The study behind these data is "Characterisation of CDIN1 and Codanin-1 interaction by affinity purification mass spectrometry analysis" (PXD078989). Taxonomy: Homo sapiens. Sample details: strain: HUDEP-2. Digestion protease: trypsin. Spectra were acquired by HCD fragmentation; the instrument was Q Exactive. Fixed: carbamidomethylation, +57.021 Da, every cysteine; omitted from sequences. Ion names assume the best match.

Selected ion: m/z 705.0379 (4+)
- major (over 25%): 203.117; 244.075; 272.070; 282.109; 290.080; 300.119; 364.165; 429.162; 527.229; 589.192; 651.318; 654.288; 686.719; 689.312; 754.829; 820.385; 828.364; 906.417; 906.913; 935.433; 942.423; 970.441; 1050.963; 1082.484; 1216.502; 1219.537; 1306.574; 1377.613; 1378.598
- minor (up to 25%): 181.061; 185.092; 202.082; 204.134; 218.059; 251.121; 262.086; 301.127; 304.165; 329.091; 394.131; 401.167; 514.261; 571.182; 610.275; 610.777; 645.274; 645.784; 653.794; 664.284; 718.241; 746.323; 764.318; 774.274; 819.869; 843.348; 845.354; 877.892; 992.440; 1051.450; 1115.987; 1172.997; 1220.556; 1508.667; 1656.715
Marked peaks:
mz,ion
204.134,y2
364.165,y3
527.229,y4
664.284,y5
820.385,y6
935.433,y7
1082.484,y8
1219.537,y9
610.275,y9²⁺
1306.574,y10
653.794,y10²⁺
1377.613,y11
689.312,y11²⁺
1508.667,y12
754.829,y12²⁺
828.364,y13²⁺
877.892,y14²⁺
906.417,y15²⁺
970.441,y17²⁺
843.348,y22³⁺
290.080,b2
589.192,b5
718.241,b6
764.318,b20³⁺
645.274,y10-NH3²⁺
746.323,y12-NH3²⁺
272.070,b2-H2O
571.182,b5-H2O
262.086,a2
185.092,int(PS)
218.059,int(CG)
282.109,int(PSD-H2O)
300.119,int(PSD)
301.127,int(HY)
304.165,int(GVF)
429.162,int(PSDE)
610.777,y9²⁺ isotope
906.913,y15²⁺ isotope
Peptide: ECPSDECGAGVFMASHFDRHYCGK
Estimated confidence: confident, 99%
Formula: C117H169N35O39S4; Monoisotopic mass: 2816.1200 Da; Explained intensity: 69%; Bond coverage: 18 of 23; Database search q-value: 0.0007; From protein: Ubiquitin-ribosomal protein eS31 fusion protein (RPS27A, P62979); Order taken from the database: E1-C2, P3-D5, G8-A9, G23-K24